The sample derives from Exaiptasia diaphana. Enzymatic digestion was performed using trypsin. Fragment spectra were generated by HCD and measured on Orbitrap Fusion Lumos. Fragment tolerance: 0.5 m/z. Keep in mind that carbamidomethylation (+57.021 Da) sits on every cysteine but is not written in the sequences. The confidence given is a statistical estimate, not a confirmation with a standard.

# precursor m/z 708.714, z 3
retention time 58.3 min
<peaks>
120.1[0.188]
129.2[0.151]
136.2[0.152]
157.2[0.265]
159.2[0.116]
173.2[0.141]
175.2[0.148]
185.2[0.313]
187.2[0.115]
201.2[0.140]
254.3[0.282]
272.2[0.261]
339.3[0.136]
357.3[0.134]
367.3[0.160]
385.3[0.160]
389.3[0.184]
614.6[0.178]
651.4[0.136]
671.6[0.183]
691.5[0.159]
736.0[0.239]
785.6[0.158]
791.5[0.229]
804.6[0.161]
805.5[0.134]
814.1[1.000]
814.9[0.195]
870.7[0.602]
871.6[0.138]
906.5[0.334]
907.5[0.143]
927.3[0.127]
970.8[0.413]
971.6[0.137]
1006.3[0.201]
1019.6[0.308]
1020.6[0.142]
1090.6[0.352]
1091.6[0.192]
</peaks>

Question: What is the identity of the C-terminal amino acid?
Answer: Arginine (R)

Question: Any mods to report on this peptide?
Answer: No reportable modification.

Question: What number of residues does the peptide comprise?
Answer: A total of 21 residues.

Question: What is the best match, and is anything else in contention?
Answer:
1) IASLIGVEGGHAIDSSLDTLR (confidence 99%)

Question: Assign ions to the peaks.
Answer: [(157.2, "a2 or y1-18"), (175.2, "y1"), (185.2, "b2"), (254.3, "b3-18"), (272.2, "b3"), (357.3, "a4"), (367.3, "b4-18"), (385.3, "b4"), (389.3, "y3"), (614.6, "y11^2"), (671.6, "y13^2"), (736.0, "y14^2"), (785.6, "y15^2"), (791.5, "y7"), (814.1, "y16^2"), (870.7, "y17^2"), (906.5, "y8"), (907.5, "y8+i"), (927.3, "y18^2"), (970.8, "y19^2"), (1006.3, "y20^2"), (1019.6, "y9"), (1020.6, "y9+i"), (1090.6, "y10"), (1091.6, "y10+i")]

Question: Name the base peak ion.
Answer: The peak at m/z 814.1 is assigned to y16^2, which represents the last 16 residues (GVEGGHAIDSSLDTLR), charge 2+.

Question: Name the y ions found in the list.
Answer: y1, y3, y7, y8, y9, y10, y11, y13, y14, y15, y16, y17, y18, y19 and y20.